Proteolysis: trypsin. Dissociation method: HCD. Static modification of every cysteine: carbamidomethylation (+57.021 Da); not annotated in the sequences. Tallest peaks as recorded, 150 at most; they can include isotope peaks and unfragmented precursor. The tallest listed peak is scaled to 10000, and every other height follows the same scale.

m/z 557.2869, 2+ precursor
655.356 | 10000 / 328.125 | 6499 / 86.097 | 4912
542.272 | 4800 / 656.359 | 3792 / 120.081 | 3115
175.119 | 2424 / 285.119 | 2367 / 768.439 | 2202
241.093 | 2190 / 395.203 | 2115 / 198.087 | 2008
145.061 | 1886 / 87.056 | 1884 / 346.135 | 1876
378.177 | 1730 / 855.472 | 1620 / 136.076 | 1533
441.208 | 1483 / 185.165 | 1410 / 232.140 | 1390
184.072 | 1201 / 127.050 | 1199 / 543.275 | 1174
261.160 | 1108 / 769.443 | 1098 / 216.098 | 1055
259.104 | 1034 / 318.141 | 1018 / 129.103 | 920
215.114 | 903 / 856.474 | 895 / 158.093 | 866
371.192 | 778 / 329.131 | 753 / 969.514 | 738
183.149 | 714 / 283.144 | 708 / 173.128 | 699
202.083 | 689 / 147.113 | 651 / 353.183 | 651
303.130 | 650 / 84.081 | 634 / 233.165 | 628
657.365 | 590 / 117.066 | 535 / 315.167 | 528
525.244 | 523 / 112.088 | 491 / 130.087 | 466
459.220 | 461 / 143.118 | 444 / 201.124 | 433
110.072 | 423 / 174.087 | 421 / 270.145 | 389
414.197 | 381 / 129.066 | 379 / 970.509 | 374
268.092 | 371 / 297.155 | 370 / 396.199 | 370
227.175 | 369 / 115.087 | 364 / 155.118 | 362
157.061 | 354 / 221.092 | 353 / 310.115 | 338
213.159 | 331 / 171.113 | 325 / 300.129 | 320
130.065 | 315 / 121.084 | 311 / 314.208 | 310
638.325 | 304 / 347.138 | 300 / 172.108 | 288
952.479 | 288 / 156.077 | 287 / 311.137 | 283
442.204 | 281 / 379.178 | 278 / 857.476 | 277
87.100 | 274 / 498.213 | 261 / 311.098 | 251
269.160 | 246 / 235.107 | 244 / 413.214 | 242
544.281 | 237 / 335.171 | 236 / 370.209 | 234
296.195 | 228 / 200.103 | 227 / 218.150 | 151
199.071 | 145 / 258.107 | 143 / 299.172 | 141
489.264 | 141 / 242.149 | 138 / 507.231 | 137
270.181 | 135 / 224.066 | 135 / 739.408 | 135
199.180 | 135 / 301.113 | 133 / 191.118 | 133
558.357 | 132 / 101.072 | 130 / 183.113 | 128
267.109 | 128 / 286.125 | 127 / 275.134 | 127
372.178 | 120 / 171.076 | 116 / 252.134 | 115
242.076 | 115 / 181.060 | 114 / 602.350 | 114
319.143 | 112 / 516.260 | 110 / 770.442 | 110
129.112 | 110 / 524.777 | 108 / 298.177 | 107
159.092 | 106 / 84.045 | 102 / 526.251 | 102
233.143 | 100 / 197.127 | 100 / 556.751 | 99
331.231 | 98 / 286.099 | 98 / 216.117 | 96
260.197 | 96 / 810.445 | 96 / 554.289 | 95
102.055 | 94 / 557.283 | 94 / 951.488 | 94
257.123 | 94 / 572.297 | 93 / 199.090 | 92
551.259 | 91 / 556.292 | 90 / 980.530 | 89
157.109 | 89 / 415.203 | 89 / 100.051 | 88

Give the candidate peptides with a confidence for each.
[Carbamyl]-TNSILFYGR 0.99

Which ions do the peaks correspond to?
- 175.119: y1
- 232.140: y2
- 395.203: y3
- 542.272: y4
- 655.356: y5
- 768.439: y6
- 855.472: y7
- 969.514: y8
- 145.061: b1
- 259.104: b2
- 346.135: b3
- 459.220: b4
- 157.109: y1-H2O
- 158.093: y1-NH3
- 215.114: y2-NH3
- 378.177: y3-NH3
- 525.244: y4-NH3
- 638.325: y5-NH3
- 241.093: b2-H2O
- 242.076: b2-NH3
- 328.125: b3-H2O
- 441.208: b4-H2O
- 554.289: b5-H2O
- 117.066: a1
- 318.141: a3
- 173.128: internal SI-CO
- 174.087: internal NS-CO
- 183.113: internal SI-H2O
- 184.072: internal NS-H2O
- 199.180: internal IL-CO
- 201.124: internal SI
- 202.083: internal NS
- 221.092: internal YG
- 227.175: internal IL
- 233.165: internal LF-CO
- 261.160: internal LF
- 283.144: internal FY-CO
- 296.195: internal SIL-H2O
- 297.155: internal NSI-H2O
- 311.137: internal FY
- 314.208: internal SIL
- 315.167: internal NSI
- 86.097: imm L/I
- 87.056: imm N
- 112.088: imm R-NH3
- 120.081: imm F
- 129.112: imm R
- 136.076: imm Y
- 87.100: imm L/I isotope
- 121.084: imm F isotope
- 216.117: y2-NH3 isotope
- 233.143: y2 isotope
- 319.143: a3 isotope
- 329.131: b3-H2O isotope
- 347.138: b3 isotope
- 379.178: y3-NH3 isotope
- 526.251: y4-NH3 isotope
- 543.275: y4 isotope
- 544.281: y4 2nd isotope
- 656.359: y5 isotope
- 657.365: y5 2nd isotope
- 769.443: y6 isotope
- 770.442: y6 2nd isotope
- 856.474: y7 isotope
- 857.476: y7 2nd isotope
- 970.509: y8 isotope

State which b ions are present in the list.
b1, b2, b3 and b4.

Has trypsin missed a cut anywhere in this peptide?
It has none.

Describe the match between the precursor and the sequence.
The theoretical value, m/z 557.2880, yields a relative error of -2.0 ppm.